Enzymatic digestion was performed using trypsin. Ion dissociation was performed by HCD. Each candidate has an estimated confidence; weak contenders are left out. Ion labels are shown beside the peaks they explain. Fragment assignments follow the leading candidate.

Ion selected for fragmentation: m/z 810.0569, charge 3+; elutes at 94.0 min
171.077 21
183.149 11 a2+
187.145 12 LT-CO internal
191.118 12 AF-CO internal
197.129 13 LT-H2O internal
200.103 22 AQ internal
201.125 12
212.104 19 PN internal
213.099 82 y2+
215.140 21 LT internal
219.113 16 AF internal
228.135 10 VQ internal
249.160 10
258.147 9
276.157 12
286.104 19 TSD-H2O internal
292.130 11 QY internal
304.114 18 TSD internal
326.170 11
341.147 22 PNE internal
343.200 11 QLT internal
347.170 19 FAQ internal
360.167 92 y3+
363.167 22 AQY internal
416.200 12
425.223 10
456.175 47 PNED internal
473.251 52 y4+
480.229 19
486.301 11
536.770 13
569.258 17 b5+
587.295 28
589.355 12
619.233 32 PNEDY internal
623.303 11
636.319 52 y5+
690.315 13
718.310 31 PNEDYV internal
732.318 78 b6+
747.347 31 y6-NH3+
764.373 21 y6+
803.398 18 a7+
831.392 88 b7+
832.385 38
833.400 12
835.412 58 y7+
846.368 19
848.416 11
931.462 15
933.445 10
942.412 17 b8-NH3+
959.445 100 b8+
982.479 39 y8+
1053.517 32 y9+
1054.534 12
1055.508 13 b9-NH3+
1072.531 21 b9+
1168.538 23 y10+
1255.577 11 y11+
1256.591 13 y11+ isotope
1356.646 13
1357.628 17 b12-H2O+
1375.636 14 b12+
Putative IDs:
  LPNEDYVQLTSDAFAQYLFGH [0.98]
Chemical formula: C112H158N26O35
Calculated mass: 2427.1383 Da
Precursor error: +4.4 ppm
Intensity explained: 79%
Cleavages seen: 15 of 20
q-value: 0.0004
Precursor neutral mass: 2427.149 Da
Peptide ends: one end was not made by the enzyme
Stretches of unproven order: L1-D5, G20-H21